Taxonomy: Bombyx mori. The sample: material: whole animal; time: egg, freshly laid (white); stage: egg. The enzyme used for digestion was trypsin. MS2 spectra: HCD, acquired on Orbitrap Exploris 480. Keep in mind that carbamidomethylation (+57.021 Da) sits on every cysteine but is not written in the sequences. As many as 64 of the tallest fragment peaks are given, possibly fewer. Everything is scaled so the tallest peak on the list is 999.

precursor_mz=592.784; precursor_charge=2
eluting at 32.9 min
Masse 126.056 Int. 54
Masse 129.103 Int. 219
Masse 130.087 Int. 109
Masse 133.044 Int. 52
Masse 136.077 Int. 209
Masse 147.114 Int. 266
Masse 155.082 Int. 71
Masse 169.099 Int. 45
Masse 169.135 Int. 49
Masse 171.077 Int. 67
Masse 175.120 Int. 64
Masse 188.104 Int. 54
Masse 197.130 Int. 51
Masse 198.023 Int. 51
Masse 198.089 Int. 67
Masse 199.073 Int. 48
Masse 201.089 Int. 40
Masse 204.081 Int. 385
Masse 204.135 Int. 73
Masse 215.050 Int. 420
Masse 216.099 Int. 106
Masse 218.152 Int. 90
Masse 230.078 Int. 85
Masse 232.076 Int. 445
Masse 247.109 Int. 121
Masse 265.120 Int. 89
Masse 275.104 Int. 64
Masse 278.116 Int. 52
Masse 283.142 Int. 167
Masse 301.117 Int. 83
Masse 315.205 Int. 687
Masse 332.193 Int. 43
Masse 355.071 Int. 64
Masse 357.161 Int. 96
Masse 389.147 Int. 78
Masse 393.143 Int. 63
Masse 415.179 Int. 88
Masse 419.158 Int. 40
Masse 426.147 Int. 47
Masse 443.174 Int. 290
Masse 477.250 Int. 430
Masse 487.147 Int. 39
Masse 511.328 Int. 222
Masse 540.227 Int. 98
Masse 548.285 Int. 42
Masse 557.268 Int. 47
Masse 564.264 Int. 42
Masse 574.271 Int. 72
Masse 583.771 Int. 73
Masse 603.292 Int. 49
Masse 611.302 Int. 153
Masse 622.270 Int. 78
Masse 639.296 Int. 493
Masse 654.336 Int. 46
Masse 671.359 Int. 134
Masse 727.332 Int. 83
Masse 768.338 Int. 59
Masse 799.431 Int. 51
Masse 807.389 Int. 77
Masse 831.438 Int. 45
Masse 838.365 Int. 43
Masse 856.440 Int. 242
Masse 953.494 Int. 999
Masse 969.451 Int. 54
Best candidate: ACPGQCPVPAK
Assignment confidence: 99%
Mods: only the fixed ones; Elemental formula: C49H81N15O15S2; Theoretical neutral mass: 1183.5478 Da; Precursor neutral mass: 1183.553 Da; Cleavage: one end was not made by the enzyme; Order not shown by the fragments: G4-Q5, P7-V8
Fragment ions: 147.114 = y1 +K; 218.152 = y2 +A; 315.205 = y3 +P; 511.328 = y5 +PV; 671.359 = y6 +C; 856.440 = y8 +GQ; 953.494 = y9 +P; 477.250 = y9 2+; 557.268 = y10 2+ +C; 232.076 = b2 +AC; 129.103 = y1-H2O; 130.087 = y1-NH3; 654.336 = y6-NH3; 204.081 = a2; 155.082 = int. PG; 169.099 = int. PA; 169.135 = int. PV-CO; 197.130 = int. PV; 283.142 = int. PGQ; 357.161 = int. CPV; 443.174 = int. CPGQ; 540.227 = int. PGQCP; 639.296 = int. PGQCPV; 133.044 = C(cam) immonium